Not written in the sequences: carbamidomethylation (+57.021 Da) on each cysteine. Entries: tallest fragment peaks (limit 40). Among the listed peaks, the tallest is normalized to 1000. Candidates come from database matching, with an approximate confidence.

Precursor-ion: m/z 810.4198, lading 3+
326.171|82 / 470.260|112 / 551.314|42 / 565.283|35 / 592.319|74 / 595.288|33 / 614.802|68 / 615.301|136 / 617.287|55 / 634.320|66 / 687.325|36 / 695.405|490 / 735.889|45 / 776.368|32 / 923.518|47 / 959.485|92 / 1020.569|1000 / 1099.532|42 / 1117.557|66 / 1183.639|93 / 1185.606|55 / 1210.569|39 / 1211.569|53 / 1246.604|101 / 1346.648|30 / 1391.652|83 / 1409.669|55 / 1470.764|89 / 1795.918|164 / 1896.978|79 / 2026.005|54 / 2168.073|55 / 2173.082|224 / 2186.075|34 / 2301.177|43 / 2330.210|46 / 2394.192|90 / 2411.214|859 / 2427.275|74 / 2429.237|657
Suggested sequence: QKFETPLDWTYPLDPKPEPK 99%
Modified residues: none | Chemical formula: C115H169N25O33 | Calculated monoisotopic mass: 2428.2315 Da | Explained intensity: 73% | Backbone bonds with an ion: 12 of 19 | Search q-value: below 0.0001 | Precursor neutral mass: 2428.238 Da | Residues whose order the peaks leave open: P6-D8, W9-T10, L13-D14, P15-K16, P17-E18, P19-K20
Ion assignments: y9 at 1020.569; precursor at 2429.237; y6 at 695.405; y18 at 2173.082; y15 at 1795.918; b10-NH3 2+ at 615.301; y4 at 470.260; b10 at 1246.604; y10 at 1183.639; b8 at 959.485; y12 at 1470.764; b11-H2O at 1391.652; PLD internal at 326.171; y16 at 1896.978; y10 2+ at 592.319; b10-H2O 2+ at 614.802; b5 at 634.320; b11 at 1409.669; b18-H2O at 2168.073; b5-NH3 at 617.287; y17 at 2026.005; y8 at 923.518; y12 2+ at 735.889; y19 at 2301.177; PLDPK internal at 551.314; b18 at 2186.075

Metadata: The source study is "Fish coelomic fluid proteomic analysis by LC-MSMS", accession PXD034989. Protease for the digest: trypsin. The mass spectrometer used for acquisition was timsTOF Pro.